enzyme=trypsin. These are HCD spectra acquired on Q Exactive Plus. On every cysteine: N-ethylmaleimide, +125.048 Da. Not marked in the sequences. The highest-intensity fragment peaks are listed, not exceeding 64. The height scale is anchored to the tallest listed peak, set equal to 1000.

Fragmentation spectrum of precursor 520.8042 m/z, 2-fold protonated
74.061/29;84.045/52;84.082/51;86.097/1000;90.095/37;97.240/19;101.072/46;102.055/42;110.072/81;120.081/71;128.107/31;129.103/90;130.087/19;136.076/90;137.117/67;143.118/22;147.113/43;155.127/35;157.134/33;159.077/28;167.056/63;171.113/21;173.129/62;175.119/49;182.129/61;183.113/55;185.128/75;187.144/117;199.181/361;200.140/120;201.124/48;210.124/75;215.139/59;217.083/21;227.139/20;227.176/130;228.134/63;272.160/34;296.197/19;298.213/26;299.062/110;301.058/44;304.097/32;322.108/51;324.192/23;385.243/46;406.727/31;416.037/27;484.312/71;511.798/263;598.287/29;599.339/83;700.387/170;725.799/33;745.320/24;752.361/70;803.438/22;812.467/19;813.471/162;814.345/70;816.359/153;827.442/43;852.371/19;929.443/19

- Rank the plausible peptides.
  QVITDVISR[+10.0083] (confidence 99%)

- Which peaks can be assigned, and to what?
  immonium T (74.061) | immonium Q-NH3 (84.045) | immonium L/I (86.097) | a1 (101.072) | internal-IS-CO (173.129) | internal-IS-H2O (183.113) | y1 (185.128) | internal-IT-CO (187.144) | a2 (200.140) | internal-IS (201.124) | b2-H2O (210.124) | internal-IT (215.139) | internal-TD (217.083) | b2 (228.134) | y2 (272.160) | b3-NH3 (324.192) | y3 (385.243) | y4 (484.312) | parent-H2O++ (511.798) | y5 (599.339) | y6 (700.387) | y7 (813.471)

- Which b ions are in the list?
  b2.